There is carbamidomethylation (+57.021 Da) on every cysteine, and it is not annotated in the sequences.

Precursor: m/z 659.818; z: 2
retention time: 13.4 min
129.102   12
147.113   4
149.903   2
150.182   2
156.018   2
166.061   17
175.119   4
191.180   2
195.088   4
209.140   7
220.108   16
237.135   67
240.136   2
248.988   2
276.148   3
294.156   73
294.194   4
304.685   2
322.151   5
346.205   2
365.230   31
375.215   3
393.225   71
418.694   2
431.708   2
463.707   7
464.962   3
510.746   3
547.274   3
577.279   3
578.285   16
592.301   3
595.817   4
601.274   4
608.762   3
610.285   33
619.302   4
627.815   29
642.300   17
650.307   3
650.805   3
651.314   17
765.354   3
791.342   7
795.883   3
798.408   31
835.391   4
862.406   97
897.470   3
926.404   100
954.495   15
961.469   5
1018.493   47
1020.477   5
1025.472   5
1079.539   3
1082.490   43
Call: VHGVPM[+15.9949]STATM[+15.9949]R
ID confidence: firm
PTMs: oxidation on M6 and oxidation on M11
Theoretical neutral mass: 1317.6169 Da
Share of listed intensity explained: 77%
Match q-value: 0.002
Precursor neutral mass: 1317.621 Da
Residues whose order the peaks leave open: P5-T10
Fragment assignments: y1 at 175.12, y2 at 322.15, y8 at 926.40, y8++ at 463.71, y9 at 1025.47, y10 at 1082.49, y11++ at 610.29, b2 at 237.14, b3 at 294.16, b4 at 393.23, y5-H2O at 577.28, y7-CH4SO at 765.35, y8-CH4SO at 862.41, y8-CH4SO++ at 431.71, y10-CH4SO at 1018.49, y11-CH4SO++ at 578.29, y11-H2O++ at 601.27, b3-H2O at 276.15, b4-H2O at 375.22, b6-H2O at 619.30, a2 at 209.14, a4 at 365.23, precursor-CH4SO++ at 627.82, precursor-H2O++ at 650.81, internal HG at 195.09

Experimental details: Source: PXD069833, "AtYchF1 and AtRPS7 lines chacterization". The sample under study is from Arabidopsis thaliana. Sample details: material: whole seedlings; time: 11 days old. The digestion used trypsin. Instrument = Orbitrap Fusion Lumos; fragmentation = HCD.